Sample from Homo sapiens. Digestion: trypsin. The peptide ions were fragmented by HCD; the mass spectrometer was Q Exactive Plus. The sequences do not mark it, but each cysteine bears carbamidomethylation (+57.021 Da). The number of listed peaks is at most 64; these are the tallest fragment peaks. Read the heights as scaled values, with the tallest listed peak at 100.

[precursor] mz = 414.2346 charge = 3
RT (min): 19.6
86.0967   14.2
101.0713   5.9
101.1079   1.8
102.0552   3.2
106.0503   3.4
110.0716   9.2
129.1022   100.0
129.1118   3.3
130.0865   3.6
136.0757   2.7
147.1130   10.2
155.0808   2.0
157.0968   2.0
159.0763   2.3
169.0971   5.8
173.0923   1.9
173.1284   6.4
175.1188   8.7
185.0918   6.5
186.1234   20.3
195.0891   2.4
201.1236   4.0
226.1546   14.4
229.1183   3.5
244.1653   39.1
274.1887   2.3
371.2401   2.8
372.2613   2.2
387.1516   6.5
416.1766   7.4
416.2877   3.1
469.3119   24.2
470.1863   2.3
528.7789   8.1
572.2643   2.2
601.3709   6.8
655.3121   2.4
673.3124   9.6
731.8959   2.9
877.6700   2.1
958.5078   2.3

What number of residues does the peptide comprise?
Residues: 12.

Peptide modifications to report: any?
Modifications to report: none.

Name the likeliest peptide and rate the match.
GKPSSDTVPKPK
Posterior probability: 0.99
Lower-ranked matches: none

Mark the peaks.
y1-H2O 129.1022
y2 244.1653
y4 469.3119
b2 186.1234
y2-H2O 226.1546
y1 147.1130
b7 673.3124
internal-PSSD 387.1516
b2-NH3 169.0971
y1-NH3 130.0865
b7-H2O 655.3121
y9 958.5078
b6 572.2643
y3 372.2613
imm(K) 101.1079